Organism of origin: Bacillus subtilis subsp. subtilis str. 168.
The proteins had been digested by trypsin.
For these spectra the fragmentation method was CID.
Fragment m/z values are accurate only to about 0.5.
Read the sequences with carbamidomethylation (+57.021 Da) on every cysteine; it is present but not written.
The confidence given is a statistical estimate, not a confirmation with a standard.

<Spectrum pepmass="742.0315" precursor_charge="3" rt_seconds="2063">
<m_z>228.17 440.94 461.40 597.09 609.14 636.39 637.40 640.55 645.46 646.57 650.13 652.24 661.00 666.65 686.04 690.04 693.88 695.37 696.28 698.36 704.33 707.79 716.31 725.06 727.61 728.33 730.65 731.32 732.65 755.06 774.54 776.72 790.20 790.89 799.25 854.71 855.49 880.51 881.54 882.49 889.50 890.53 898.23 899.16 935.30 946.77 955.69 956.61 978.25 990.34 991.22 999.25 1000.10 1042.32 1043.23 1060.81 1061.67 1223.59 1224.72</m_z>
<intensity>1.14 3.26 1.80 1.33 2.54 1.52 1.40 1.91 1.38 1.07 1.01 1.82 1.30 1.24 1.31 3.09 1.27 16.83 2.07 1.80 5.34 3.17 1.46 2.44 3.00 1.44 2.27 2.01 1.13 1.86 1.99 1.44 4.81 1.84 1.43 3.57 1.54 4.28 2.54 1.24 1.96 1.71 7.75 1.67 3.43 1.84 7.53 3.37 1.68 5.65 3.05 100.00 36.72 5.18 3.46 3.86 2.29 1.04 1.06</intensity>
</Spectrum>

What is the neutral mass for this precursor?
2223.073 Da, calculated as (m/z − 1.00728) × 3.

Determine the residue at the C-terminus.
K, that is, lysine.

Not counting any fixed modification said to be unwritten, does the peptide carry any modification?
No, none.

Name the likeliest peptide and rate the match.
NISDSEAEVSRFDEAIARSK
Match probability: 0.99

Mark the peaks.
999.25 y18^2; 898.23 y16^2; 955.69 y17^2; 704.33 y19^3; 854.71 y15^2; 690.04 y12^2

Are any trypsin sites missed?
After R11 and R18; 2 in total.

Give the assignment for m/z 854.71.
The ion y15^2 accounts for m/z 854.71: the last 15 residues (EAEVSRFDEAIARSK), charge 2+.

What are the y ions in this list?
y12, y15, y16, y17, y18 and y19.

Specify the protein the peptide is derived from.
Phosphoenolpyruvate-protein phosphotransferase (ptsI, P08838), residues 32 to 51.